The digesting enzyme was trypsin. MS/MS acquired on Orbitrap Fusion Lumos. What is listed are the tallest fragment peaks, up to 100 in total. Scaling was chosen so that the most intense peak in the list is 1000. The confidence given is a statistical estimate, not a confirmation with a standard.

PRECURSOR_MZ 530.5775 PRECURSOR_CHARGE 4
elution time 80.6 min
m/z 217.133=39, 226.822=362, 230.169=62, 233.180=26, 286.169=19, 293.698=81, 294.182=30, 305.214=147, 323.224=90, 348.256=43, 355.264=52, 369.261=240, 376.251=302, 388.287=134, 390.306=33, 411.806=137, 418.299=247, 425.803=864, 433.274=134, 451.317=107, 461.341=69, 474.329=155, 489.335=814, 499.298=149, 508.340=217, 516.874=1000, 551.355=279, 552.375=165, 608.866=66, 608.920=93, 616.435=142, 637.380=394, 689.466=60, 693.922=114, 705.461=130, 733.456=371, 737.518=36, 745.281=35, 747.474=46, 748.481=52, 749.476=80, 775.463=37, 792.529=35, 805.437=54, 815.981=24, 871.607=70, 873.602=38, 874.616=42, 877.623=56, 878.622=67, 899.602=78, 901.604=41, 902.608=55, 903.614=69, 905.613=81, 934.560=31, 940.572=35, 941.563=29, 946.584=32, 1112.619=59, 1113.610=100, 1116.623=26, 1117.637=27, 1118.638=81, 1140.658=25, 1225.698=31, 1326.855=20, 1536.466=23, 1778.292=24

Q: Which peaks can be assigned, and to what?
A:
499.298 y(4)+
551.355 y(7)++
608.866 y(8)++
637.380 y(9)++
693.922 y(10)++
815.981 y(12)++
376.251 b(1)+
489.335 b(2)+
733.456 b(4)+
348.256 a(1)+
461.341 a(2)+
705.461 a(4)+
305.214 cleaved tag

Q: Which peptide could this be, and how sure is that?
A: [+304.2071]-ALPFIGDGLK[+304.2071]PVQR
Est. probability: 99%

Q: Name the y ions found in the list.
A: y4, y7, y8, y9, y10 and y12.

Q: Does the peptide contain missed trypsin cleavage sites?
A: No missed sites.